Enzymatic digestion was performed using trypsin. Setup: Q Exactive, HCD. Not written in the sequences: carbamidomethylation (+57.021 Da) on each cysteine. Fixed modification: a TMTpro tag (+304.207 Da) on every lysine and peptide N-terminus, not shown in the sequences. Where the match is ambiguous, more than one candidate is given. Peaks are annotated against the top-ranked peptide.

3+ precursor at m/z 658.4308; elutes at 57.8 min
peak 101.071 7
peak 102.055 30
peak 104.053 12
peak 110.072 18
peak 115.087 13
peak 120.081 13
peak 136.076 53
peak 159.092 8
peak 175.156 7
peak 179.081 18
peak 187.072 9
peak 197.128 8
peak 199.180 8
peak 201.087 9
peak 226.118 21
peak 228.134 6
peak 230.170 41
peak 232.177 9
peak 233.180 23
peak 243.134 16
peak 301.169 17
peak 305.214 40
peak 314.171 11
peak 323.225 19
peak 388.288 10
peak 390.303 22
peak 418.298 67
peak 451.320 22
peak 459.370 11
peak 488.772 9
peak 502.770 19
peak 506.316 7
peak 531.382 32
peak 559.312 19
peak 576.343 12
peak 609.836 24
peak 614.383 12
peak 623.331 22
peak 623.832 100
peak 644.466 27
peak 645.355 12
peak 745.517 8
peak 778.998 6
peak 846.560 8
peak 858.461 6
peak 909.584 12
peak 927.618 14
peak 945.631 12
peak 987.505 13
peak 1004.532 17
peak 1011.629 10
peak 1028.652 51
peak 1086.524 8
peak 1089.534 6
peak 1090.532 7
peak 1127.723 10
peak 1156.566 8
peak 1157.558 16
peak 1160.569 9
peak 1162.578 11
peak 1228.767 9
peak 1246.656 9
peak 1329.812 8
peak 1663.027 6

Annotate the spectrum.
418.298: b1; 1028.652: y6; 305.214: tag ion; 531.382: b2; 644.466: b3; 451.320: y1; 390.303: a1; 927.618: b6-18; 945.631: b6; 1011.629: y6-17; 1127.723: y7; 1228.767: y8; 745.517: b4; 846.560: b5; 1329.812: y9; 506.316: y6-17(2+)

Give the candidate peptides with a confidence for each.
1. ILITTVPPNLRK [99%]

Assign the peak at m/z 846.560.
m/z: 846.560 | Ion: b5 | Description: the first 5 residues (ILITT), charge 1+